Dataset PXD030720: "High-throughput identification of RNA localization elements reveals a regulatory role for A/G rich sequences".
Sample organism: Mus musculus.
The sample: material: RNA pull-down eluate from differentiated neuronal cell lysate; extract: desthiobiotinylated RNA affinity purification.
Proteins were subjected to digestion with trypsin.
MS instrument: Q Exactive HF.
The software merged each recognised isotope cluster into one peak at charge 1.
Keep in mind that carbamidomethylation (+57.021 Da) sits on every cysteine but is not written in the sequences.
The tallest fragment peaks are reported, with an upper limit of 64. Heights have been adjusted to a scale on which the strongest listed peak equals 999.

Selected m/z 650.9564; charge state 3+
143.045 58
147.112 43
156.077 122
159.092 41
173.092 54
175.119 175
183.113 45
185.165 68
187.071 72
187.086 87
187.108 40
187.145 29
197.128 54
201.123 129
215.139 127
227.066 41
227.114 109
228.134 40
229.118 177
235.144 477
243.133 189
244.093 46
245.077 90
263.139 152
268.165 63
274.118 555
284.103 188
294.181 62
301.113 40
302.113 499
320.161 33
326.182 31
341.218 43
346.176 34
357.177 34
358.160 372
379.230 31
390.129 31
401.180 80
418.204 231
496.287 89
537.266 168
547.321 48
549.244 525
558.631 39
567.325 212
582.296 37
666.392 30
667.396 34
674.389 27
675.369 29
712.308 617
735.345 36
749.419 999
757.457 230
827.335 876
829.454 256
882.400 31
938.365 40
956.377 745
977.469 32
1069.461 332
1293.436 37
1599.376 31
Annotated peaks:
175.119	y1
418.204	y3
549.244	y4
712.308	y5
827.335	y6
956.377	y7
1069.461	y8
263.139	b2
582.296	b5
882.400	b8
401.180	y3-NH3
938.365	y7-H2O
346.176	b3-H2O
735.345	b7-H2O
977.469	b9-H2O
235.144	a2
173.092	internal TA
183.113	internal VT-H2O
187.071	internal GE
201.123	internal VT
215.139	internal EL-CO
227.066	internal ED-H2O
243.133	internal EL
244.093	internal NE
245.077	internal ED
301.113	internal NGE
320.161	internal TAF
358.160	internal LED
Candidate: YVTAFNGELEDYMNER
Assignment confidence: 0.99
Modifications: none; Calculated mass: 1949.8465 Da; Precursor error: +0.4 ppm; Explained intensity: 55%; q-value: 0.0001; Organism: Mus musculus; Observed mass: 1949.847 Da; Residues whose order the peaks leave open: Y1-V2, T3-F5, N6-E8, N14-E15